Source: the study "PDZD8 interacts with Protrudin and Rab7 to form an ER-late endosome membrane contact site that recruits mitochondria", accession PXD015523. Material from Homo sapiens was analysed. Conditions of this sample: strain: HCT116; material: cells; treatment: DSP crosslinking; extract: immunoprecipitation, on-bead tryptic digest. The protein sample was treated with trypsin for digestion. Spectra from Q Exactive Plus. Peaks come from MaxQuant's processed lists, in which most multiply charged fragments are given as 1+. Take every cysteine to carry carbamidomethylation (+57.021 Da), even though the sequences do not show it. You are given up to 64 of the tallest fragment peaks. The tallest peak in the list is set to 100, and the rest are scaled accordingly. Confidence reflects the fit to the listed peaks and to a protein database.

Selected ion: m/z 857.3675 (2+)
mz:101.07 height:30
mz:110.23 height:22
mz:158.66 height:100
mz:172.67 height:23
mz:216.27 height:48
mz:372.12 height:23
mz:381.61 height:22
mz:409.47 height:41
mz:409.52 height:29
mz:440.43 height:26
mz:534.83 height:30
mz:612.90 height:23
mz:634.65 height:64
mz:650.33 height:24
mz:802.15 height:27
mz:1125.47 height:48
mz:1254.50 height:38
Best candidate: ETQTECEWTVDTSK
Certainty: 0.60
Measured neutral mass: 1712.720 Da
Peaks accounted for:
* 101.07 = imm(Q)
* 650.33 = y6
* 1125.47 = y9